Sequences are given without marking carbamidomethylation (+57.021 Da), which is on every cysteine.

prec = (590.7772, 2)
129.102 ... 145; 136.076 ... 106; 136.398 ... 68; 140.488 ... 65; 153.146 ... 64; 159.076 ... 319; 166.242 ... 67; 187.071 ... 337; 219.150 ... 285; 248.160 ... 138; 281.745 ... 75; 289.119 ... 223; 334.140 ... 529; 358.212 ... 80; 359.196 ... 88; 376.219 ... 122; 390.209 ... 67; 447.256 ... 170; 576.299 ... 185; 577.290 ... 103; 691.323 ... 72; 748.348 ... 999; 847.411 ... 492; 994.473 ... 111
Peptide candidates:
1. DAFVGDEAQTK, probability 99%
Mods: none; Elemental formula: C50H77N13O20; Monoisotopic mass: 1179.5408 Da; Precursor error: -0.8 ppm; Bond coverage: 8 of 10; Order not shown by the fragments: D1-A2, T10-K11
Identified fragments: 129.10 y1-H2O; 159.08 a2; 187.07 b2; 248.16 y2; 334.14 b3; 358.21 y3-H2O; 359.20 y3-NH3; 376.22 y3; 447.26 y4; 576.30 y5; 691.32 y6; 748.35 y7; 847.41 y8

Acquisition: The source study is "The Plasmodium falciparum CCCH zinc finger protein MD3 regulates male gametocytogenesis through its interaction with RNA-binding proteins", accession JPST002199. Sample conditions: organism: Plasmodium falciparum. Digestion was done with trypsin. MS/MS fragmentation: HCD.